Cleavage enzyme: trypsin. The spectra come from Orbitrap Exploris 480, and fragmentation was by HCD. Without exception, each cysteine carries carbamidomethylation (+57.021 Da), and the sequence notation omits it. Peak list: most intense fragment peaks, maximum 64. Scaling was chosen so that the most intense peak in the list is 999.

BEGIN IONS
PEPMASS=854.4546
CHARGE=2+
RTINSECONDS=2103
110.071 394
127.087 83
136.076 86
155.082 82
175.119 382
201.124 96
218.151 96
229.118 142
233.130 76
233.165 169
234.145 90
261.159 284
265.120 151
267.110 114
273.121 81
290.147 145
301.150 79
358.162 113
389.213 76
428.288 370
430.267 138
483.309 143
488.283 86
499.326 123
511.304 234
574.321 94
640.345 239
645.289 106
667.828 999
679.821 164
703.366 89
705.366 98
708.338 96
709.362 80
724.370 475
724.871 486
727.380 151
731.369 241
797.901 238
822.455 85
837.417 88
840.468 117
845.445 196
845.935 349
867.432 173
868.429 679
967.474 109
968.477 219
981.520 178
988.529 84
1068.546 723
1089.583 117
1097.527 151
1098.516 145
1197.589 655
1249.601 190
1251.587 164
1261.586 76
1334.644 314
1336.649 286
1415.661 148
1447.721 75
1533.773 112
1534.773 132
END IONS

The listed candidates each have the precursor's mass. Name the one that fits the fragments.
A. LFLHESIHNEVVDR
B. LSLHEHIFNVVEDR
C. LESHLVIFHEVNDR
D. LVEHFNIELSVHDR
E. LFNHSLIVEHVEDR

The answer is A. Per candidate, the matched b and y ions number 20 for A, 6 for B, 4 for C, 4 for D and 7 for E.

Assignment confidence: 90%
Matched peaks:
  110.071 imm H
  175.119 y1
  201.124 int SI
  229.118 int EV
  233.165 a2
  261.159 b2
  267.110 int HE
  273.121 y2-NH3
  290.147 y2
  389.213 y3
  483.309 a4
  488.283 y4
  511.304 b4
  640.345 b5
  667.828 y11^2
  709.362 b6-H2O
  724.370 y12^2
  724.871 y12^2 13C
  727.380 b6
  731.369 y6
  797.901 y13^2
  822.455 b7-H2O
  840.468 b7
  845.445 p-H2O^2
  845.935 p-NH3^2
  868.429 y7
  981.520 y8
  1068.546 y9
  1197.589 y10
  1334.644 y11
  1447.721 y12
  1533.773 b13
  1534.773 b13 13C